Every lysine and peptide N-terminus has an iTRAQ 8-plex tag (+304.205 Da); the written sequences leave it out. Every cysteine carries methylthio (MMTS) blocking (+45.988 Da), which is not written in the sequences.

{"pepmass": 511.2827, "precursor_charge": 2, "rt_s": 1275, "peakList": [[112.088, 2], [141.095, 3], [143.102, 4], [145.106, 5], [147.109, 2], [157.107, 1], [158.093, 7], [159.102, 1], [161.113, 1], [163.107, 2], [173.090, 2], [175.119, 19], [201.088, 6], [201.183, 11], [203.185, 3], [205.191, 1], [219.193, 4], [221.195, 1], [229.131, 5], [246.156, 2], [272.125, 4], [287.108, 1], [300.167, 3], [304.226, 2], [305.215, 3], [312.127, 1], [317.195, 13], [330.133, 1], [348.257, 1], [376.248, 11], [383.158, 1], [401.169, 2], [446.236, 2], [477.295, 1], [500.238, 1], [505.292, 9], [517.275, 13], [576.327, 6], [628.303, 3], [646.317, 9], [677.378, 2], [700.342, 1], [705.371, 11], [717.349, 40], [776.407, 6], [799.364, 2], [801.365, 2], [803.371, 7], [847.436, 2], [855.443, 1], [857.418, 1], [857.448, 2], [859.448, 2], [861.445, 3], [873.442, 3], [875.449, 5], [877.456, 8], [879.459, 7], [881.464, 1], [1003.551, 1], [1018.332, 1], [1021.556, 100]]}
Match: AEAEAAR
Confidence: almost certain
Precursor mass error: +0.2 ppm; Intensity explained: 63%; Bond coverage: 6 of 6; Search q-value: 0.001; Protein: Plectin (PLEC, Q15149); Observed mass: 1020.551 Da
Peak labels: immonium R-NH3 112.088, y1-H2O 157.107, y1-NH3 158.093, y1 175.119, y2-NH3 229.131, y2 246.156, internal AEA 272.125, y3-NH3 300.167, cleaved tag 305.215, y3 317.195, a1 348.257, b1 376.248, internal EAEA 401.169, y4 446.236, a2 477.295, y5-NH3 500.238, b2 505.292, y5 517.275, b3 576.327, y6-H2O 628.303, y6 646.317, a4 677.378, b4 705.371, b5 776.407, b6 847.436, precursor 1021.556

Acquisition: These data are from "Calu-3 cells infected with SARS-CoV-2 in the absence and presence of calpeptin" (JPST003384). Derived from Homo sapiens. For digestion, trypsin was used. The experiment used TripleTOF 5600 as its mass spectrometer.